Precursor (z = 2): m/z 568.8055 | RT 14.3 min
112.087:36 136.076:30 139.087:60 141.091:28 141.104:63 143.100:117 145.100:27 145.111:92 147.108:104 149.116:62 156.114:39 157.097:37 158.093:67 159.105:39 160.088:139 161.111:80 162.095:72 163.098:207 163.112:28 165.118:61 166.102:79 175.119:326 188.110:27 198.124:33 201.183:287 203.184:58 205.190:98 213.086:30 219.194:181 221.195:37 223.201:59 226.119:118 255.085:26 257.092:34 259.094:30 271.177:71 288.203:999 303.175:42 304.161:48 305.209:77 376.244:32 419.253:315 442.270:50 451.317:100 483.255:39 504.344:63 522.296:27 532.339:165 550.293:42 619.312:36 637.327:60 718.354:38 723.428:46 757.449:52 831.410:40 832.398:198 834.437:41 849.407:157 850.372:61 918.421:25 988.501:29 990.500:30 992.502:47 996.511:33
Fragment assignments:
y1 +R 175.119
y2 +L 288.203
y6 718.354
b1 +(+304.21)-N 419.253
b2 +M 550.293
b3 +S 637.327
b5 +PD 849.407
y1-NH3 158.093
y2-NH3 271.177
y4-NH3 483.255
b3-H2O 619.312
a2 522.296
imm(R-NH3) 112.087
Putative IDs:
#1 (+304.21)-NMSPDLR | 0.95
PTMs: an iTRAQ 8-plex tag on the N-terminus
Chemical formula: C40[13C]7H81N14[15N]O15S
Theoretical neutral mass: 1135.5962 Da
Explained intensity: 38%
Backbone bonds with an ion: 5 of 6
Neutral mass: 1135.596 Da
Residues whose order the peaks leave open: P4-D5

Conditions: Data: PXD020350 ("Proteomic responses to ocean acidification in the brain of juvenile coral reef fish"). The sample derives from Acanthochromis polyacanthus. Sample conditions: material: whole brain; time: juvenile, 5 weeks old; extract: protein, tryptic peptides, SCX fractionated; mixed channels: control and elevated CO2 (short-term, long-term, inter-generational) for sensitive and tolerant parental phenotypes. Digestion: trypsin. Which instrument? Q Exactive HF.